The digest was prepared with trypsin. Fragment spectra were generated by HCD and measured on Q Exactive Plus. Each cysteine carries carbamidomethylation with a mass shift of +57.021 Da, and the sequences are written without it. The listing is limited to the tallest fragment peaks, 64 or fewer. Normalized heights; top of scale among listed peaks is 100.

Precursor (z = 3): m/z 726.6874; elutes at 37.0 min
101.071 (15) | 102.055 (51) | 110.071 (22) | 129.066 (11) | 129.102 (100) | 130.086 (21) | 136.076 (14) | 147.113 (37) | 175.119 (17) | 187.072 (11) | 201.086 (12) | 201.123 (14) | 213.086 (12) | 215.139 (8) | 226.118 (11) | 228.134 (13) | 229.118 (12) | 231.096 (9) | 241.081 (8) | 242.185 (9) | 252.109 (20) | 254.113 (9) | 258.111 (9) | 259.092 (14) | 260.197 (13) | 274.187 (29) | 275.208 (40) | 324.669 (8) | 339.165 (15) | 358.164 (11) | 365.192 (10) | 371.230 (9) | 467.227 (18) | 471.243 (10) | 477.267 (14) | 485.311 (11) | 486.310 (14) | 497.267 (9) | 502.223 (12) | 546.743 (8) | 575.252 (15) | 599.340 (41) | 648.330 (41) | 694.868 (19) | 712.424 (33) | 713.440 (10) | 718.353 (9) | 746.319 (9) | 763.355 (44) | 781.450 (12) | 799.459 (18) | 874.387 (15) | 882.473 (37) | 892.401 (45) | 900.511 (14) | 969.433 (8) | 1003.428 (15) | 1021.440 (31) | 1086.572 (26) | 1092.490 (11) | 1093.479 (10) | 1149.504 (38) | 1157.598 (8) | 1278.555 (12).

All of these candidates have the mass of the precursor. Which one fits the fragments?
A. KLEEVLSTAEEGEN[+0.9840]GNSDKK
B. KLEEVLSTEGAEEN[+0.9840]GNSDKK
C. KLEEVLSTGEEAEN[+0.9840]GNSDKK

B.

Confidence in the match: confident
Peak annotations:
147.113	y1+
275.208	y2+
477.267	y4+
648.330	y6+
324.669	y6++
763.355	y7+
892.401	y8+
1021.440	y9+
1092.490	y10+
546.743	y10++
1149.504	y11+
575.252	y11++
1278.555	y12+
242.185	b2+
371.230	b3+
599.340	b5+
712.424	b6+
799.459	b7+
900.511	b8+
1086.572	b10+
1157.598	b11+
129.102	y1-H2O+
130.086	y1-NH3+
746.319	y7-NH3+
874.387	y8-H2O+
1003.428	y9-H2O+
502.223	y9-H2O++
781.450	b7-H2O+
101.071	internal GA-CO
129.066	internal GA
187.072	internal EG
201.086	internal AE
201.123	internal LS
213.086	internal TE-H2O
229.118	internal EV
231.096	internal TE
241.081	internal EE-H2O
258.111	internal EGA
259.092	internal EE
358.164	internal EEV
471.243	internal LEEV
102.055	imm E